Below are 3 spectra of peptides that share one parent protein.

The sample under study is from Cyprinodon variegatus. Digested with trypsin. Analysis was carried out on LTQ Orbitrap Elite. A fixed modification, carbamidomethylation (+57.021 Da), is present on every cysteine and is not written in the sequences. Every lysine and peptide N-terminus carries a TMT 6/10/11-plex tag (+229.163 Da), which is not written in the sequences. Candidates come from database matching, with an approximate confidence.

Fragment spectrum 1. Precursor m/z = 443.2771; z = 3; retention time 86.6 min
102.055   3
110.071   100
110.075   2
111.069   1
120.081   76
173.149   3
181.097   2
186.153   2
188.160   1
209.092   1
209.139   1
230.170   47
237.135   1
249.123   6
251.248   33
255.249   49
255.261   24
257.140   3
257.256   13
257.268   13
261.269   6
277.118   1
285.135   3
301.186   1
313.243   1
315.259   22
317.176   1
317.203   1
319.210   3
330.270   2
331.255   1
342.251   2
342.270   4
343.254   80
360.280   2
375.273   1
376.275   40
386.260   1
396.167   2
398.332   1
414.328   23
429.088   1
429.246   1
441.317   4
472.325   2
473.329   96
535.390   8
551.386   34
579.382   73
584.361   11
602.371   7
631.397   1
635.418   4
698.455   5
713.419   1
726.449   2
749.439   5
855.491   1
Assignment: LVHFEPK
Estimated confidence: probable, 95%
Runners-up: -
Matched peaks:
E immonium	102.055
H immonium	110.071
F immonium	120.081
int. VH-CO	209.139
tag ion	230.170
int. VH	237.135
int. FE-CO	249.123
int. HF-CO	257.140
int. FE	277.118
int. HF	285.135
a1	315.259
b1	343.254
y1	376.275
a2	414.328
y2	473.329
a3	551.386
b3	579.382
y3-H2O	584.361
y3	602.371
a4	698.455
b4	726.449
y4	749.439
b5	855.491

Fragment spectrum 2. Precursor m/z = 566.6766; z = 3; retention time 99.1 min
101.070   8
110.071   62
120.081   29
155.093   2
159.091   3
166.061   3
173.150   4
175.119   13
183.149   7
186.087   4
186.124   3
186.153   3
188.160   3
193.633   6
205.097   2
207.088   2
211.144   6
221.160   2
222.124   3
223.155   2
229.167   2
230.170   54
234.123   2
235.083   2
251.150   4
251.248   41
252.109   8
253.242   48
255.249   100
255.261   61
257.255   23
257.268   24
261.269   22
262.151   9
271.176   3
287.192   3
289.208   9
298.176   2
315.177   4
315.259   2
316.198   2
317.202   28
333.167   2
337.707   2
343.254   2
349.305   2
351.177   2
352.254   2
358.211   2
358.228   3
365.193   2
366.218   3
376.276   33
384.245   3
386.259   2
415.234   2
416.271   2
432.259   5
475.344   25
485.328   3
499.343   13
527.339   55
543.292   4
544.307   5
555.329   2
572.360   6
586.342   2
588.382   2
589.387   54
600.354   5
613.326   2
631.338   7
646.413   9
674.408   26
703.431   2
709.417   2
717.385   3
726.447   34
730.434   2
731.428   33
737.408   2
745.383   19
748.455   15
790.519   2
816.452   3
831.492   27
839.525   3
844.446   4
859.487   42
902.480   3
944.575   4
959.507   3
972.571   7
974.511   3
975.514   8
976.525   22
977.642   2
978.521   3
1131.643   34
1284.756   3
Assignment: SPLFGQLHNVK
Estimated confidence: secure, 99%
Runners-up: -
Matched peaks:
Q immonium	101.070
H immonium	110.071
F immonium	120.081
tag ion	230.170
a1	289.208
b1	317.202
int. HNV	351.177
int. PLF	358.211
int. LHN	365.193
y1	376.276
a2	386.259
int. PLFG	415.234
y2	475.344
a3	499.343
b3	527.339
int. PLFGQ	543.292
y3-NH3	572.360
y8++	586.342
y3	589.387
a4	646.413
b4	674.408
a5	703.431
y4-NH3	709.417
y4	726.447
b5	731.428
a6	831.492
y5	839.525
b6	859.487
a7	944.575
b7	972.571
y9	1284.756
Probable second peptide in the scan: GAWSNVIR [z=2] - y1 175.119, b2 358.228, b3 544.307, b4 631.338, b5 745.383, b6 844.446

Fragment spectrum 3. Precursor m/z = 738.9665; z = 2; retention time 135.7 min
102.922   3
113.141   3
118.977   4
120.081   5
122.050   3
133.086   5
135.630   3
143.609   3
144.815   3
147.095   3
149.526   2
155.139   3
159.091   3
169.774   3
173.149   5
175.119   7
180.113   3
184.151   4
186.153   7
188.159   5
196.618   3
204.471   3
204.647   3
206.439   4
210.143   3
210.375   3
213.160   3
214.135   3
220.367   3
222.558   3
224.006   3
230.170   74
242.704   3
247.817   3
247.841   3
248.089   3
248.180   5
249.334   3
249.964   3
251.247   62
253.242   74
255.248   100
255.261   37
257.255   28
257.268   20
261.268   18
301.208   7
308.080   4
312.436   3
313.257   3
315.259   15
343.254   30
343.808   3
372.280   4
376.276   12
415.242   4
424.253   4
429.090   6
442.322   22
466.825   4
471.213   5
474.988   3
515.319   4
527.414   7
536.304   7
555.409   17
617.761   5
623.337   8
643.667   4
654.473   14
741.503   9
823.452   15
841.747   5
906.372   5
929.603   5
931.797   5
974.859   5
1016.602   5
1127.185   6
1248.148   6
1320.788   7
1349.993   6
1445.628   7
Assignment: LVLVSLSCK
Estimated confidence: secure, 99%
Runners-up: -
Matched peaks:
tag ion	230.170
a1	315.259
b1	343.254
y1	376.276
b2	442.322
a3	527.414
y2	536.304
b3	555.409
y3	623.337
b4	654.473
b5	741.503
y5	823.452

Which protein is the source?
Mitochondrial amidoxime-reducing component 1-like (A0A3Q2DTL8).

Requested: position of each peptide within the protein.
LVLVSLSCK (104-112), LVHFEPK (172-178), SPLFGQLHNVK (303-313).

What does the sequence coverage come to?
The peptides include 27 of the 329 residues of the protein (8%).